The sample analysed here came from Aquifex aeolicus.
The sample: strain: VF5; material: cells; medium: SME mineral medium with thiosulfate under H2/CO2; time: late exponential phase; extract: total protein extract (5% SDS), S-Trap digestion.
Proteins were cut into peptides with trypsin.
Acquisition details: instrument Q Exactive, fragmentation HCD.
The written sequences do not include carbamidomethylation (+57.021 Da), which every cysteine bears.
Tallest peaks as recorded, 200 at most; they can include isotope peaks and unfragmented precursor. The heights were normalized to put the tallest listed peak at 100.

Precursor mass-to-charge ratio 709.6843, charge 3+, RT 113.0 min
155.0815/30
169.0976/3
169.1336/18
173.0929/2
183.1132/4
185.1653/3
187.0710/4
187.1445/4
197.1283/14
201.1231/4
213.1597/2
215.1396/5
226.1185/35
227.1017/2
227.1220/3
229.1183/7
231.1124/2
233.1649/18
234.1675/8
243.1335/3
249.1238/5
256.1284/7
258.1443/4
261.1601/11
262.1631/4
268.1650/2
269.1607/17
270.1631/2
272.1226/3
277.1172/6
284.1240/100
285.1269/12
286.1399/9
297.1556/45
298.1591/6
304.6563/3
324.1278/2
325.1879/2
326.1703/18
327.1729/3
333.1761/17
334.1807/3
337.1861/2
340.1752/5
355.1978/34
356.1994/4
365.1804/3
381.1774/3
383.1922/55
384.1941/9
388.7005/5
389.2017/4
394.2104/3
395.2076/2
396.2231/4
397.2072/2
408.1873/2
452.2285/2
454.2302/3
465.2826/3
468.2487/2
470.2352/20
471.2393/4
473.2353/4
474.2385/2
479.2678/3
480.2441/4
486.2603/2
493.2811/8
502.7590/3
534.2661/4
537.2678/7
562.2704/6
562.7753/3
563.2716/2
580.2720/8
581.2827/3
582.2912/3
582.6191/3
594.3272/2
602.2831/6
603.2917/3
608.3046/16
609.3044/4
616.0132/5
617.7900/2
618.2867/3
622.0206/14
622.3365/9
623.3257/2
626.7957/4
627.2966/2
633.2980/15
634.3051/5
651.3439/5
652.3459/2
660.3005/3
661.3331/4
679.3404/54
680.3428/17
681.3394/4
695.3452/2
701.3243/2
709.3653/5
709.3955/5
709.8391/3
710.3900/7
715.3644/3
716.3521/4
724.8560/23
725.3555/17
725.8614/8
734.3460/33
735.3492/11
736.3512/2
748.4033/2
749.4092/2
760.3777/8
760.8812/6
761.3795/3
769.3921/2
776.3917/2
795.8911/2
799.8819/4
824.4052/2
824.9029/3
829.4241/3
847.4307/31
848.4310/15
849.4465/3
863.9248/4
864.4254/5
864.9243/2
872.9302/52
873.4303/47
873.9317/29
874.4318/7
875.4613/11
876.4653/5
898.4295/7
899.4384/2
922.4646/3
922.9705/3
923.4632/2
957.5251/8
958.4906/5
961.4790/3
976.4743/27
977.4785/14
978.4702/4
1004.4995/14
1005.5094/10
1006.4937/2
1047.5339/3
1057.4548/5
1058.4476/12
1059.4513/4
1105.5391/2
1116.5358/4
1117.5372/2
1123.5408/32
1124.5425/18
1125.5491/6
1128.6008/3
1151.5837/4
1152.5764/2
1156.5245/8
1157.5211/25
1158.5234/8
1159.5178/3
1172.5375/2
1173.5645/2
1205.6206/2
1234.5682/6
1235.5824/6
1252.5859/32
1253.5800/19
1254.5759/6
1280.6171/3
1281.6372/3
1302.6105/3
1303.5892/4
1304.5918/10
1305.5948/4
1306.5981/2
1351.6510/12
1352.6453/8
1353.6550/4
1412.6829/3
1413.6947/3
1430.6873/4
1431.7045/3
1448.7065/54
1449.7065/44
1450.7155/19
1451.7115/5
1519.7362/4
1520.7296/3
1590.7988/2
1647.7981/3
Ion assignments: 333.1761 y(3)+, 470.2352 y(4)+, 633.2980 y(5)+, 734.3460 y(6)+, 847.4307 y(7)+, 976.4743 y(8)+, 1123.5408 y(9)+, 562.2704 y(9)++, 1252.5859 y(10)+, 626.7957 y(10)++, 1351.6510 y(11)+, 1448.7065 y(12)+, 724.8560 y(12)++, 1519.7362 y(13)+, 760.3777 y(13)++, 795.8911 y(14)++, 1647.7981 y(15)+, 824.4052 y(15)++, 872.9302 y(16)++, 922.4646 y(17)++, 155.0815 b(2)+, 284.1240 b(3)+, 383.1922 b(4)+, 480.2441 b(5)+, 537.2678 b(6)+, 608.3046 b(7)+, 679.3404 b(8)+, 776.3917 b(9)+, 875.4613 b(10)+, 1004.4995 b(11)+, 1280.6171 b(13)+, 258.1443 y(2)-H2O+, 452.2285 y(4)-H2O+, 829.4241 y(7)-H2O+, 1105.5391 y(9)-H2O+, 1234.5682 y(10)-H2O+, 617.7900 y(10)-H2O++, 618.2867 y(10)-NH3++, 1430.6873 y(12)-H2O+, 863.9248 y(16)-H2O++, 1006.4937 y(19)-H2O++, 365.1804 b(4)-H2O+, 661.3331 b(8)-H2O+, 256.1284 a(3)+, 355.1978 a(4)+, 651.3439 a(8)+, 748.4033 a(9)+, 169.0976 AP internal, 169.1336 VP-CO internal, 187.0710 GE internal, 187.1445 LT-CO internal, 197.1283 VP internal, 201.1231 EV-CO internal, 215.1396 LT internal, 226.1185 PGA internal, 229.1183 EV internal, 243.1335 EL internal, 249.1238 EF-CO internal, 268.1650 APV internal, 277.1172 EF internal, 286.1399 GEV internal, 297.1556 PGAA internal, 324.1278 HGE internal, 325.1879 VPGA internal, 326.1703 EVP internal, 394.2104 PGAAP internal, 397.2072 APVE internal, 602.2831 PVEFE internal, 715.3644 PVEFEL internal, 227.1220 PGA internal isotope, 285.1269 b(3)+ isotope, 298.1591 PGAA internal isotope, 327.1729 EVP internal isotope, 334.1807 y(3)+ isotope, 356.1994 a(4)+ isotope, 384.1941 b(4)+ isotope, 471.2393 y(4)+ isotope, 562.7753 y(9)++ isotope, 563.2716 y(9)++ 2nd isotope, 603.2917 PVEFE internal isotope, 609.3044 b(7)+ isotope, 627.2966 y(10)++ isotope, 634.3051 y(5)+ isotope, 652.3459 a(8)+ isotope, 680.3428 b(8)+ isotope, 725.3555 y(12)++ isotope, 725.8614 y(12)++ 2nd isotope, 735.3492 y(6)+ isotope, 736.3512 y(6)+ 2nd isotope, 760.8812 y(13)++ isotope, 761.3795 y(13)++ 2nd isotope, 824.9029 y(15)++ isotope, 848.4310 y(7)+ isotope, 864.4254 y(16)-H2O++ isotope, 864.9243 y(16)-H2O++ 2nd isotope, 873.4303 y(16)++ isotope, 873.9317 y(16)++ 2nd isotope, 874.4318 y(16)++ 3rd isotope, 876.4653 b(10)+ isotope, 922.9705 y(17)++ isotope, 977.4785 y(8)+ isotope, 1005.5094 b(11)+ isotope, 1124.5425 y(9)+ isotope, 1125.5491 y(9)+ 2nd isotope, 1235.5824 y(10)-H2O+ isotope, 1253.5800 y(10)+ isotope, 1254.5759 y(10)+ 2nd isotope, 1352.6453 y(11)+ isotope, 1353.6550 y(11)+ 2nd isotope, 1449.7065 y(12)+ isotope, 1450.7155 y(12)+ 2nd isotope, 1451.7115 y(12)+ 3rd isotope, 1520.7296 y(13)+ isotope
Shortlist:
1. PGEVPGAAPVEFELTYHGEK (very strong)
Cleavages seen: 16 of 19
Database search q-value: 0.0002
Protein: Pyruvate carboxylase c-terminal domain (pycA, O67484)
Position in protein: 494-513